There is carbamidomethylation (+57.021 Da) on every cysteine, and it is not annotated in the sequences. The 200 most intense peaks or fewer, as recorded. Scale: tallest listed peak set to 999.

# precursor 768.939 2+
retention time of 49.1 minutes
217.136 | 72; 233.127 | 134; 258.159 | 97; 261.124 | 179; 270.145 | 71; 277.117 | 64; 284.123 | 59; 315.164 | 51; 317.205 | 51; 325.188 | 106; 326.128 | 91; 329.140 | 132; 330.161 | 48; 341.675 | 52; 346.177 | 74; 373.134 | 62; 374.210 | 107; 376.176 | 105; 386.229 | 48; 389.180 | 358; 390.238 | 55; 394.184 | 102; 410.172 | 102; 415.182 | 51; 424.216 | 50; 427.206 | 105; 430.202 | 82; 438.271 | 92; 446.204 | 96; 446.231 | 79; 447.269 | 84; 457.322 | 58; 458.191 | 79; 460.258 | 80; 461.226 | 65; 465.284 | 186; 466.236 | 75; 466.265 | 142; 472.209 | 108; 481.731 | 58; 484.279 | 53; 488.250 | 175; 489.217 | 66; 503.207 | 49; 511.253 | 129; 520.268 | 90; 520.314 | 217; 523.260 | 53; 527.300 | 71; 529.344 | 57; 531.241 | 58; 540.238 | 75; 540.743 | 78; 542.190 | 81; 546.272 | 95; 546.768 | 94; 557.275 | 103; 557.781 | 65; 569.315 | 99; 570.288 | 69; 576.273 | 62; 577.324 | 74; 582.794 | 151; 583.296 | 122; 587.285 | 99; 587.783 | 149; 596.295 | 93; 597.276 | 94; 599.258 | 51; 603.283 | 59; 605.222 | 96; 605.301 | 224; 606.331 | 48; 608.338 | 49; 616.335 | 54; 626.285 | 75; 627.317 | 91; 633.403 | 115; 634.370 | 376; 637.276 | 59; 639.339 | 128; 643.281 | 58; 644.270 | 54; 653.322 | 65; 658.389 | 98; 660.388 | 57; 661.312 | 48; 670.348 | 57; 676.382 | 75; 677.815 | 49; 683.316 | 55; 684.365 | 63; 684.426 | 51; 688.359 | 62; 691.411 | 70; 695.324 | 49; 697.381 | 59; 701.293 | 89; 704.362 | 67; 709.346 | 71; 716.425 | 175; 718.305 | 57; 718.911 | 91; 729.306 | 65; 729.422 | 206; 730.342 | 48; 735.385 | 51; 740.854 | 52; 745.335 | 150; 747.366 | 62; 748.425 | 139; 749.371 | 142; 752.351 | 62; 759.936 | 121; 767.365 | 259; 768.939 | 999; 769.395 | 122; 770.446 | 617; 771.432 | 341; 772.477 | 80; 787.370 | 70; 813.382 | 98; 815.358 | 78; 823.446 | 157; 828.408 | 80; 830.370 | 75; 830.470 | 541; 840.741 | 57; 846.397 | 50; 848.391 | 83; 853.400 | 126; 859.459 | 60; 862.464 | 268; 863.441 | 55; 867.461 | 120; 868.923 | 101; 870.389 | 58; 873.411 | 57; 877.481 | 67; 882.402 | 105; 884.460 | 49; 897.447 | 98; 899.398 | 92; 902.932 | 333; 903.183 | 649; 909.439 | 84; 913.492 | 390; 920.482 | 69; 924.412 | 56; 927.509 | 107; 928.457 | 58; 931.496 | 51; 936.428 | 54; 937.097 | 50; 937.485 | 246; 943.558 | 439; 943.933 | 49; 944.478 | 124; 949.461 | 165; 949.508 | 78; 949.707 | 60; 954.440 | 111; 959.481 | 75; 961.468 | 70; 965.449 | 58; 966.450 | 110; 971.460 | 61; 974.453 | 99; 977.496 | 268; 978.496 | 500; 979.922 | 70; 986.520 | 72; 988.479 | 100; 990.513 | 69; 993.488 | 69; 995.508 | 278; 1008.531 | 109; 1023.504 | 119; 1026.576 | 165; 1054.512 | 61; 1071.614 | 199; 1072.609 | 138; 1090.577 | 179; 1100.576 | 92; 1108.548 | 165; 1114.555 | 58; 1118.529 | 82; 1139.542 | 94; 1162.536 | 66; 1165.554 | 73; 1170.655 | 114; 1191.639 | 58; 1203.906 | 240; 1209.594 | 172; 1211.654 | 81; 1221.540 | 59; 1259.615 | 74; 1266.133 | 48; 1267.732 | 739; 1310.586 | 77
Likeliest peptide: TPAPVQITAEQILR
Assignment confidence: firm
Intensity explained: 21%; Neutral mass: 1535.863 Da; Stretches of unproven order: T1-A3, P4-V5, Q11-R14
Assigned peaks:
m/z 270.145: b(3)
m/z 325.188: internal-PVQ
m/z 438.271: a(5)
m/z 466.265: b(5)
m/z 484.279: internal-EQIL
m/z 527.300: y(9)-H2O++
m/z 529.344: y(4)
m/z 634.370: y(11)++
m/z 658.389: y(5)
m/z 729.422: y(6)
m/z 759.936: prec-H2O++
m/z 768.939: prec++
m/z 830.470: y(7)
m/z 862.464: b(9)-NH3
m/z 943.558: y(8)
m/z 990.513: b(10)-H2O
m/z 1008.531: b(10)
m/z 1071.614: y(9)
m/z 1072.609: y(9) 13C
m/z 1267.732: y(11)

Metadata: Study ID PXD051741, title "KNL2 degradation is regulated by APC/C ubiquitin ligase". This sample is of Arabidopsis thaliana origin. The sample: extract: IgG bead affinity purification, in-gel tryptic digest. The peptides come from proteins digested with trypsin. Measured on maXis.